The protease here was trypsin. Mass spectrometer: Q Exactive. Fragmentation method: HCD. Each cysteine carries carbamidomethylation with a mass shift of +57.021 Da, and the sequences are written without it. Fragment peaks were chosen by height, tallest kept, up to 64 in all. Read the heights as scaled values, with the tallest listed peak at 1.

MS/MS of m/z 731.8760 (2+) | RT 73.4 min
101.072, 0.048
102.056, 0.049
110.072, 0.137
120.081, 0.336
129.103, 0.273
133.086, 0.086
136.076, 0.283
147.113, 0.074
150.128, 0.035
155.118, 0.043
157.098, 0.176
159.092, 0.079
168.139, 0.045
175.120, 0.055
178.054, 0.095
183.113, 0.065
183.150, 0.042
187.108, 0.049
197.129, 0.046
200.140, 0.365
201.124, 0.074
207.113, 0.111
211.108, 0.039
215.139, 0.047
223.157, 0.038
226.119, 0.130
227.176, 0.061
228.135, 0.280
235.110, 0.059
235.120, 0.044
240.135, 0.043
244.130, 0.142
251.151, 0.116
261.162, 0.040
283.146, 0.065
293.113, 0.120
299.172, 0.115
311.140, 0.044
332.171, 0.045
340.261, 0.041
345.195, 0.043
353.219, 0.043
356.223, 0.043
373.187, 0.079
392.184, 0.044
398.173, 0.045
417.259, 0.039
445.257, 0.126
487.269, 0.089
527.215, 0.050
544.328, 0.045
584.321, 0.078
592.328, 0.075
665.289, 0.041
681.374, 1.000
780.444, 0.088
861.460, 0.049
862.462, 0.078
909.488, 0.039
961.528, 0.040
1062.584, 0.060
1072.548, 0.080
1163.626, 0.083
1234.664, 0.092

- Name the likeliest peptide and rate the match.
  GVSFYEVPPHLFA
Posterior probability: 99%

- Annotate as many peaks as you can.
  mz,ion
102.056,immonium E
110.072,immonium H
120.081,immonium F
129.103,a2
136.076,immonium Y
157.098,b2
187.108,internal VS
197.129,internal VP
207.113,internal SF-CO
223.157,internal HL-CO
226.119,b3-H2O
235.110,internal SF
235.120,internal PH
244.130,b3
251.151,internal HL
261.162,internal LF
283.146,internal FY-CO
293.113,internal YE
311.140,internal FY
332.171,internal PPH
373.187,b4-H2O
392.184,internal YEV
398.173,internal SFY
445.257,internal PPHL
487.269,y4
527.215,internal SFYE
584.321,y5
592.328,internal PPHLF
665.289,b6-H2O
681.374,y6
780.444,y7
909.488,y8
1072.548,y9

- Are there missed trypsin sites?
  The peptide contains none.

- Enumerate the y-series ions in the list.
  y4, y5, y6, y7, y8 and y9.

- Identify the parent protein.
  Unconventional myosin-Ic (MYO1C, O00159), residues 106 to 118.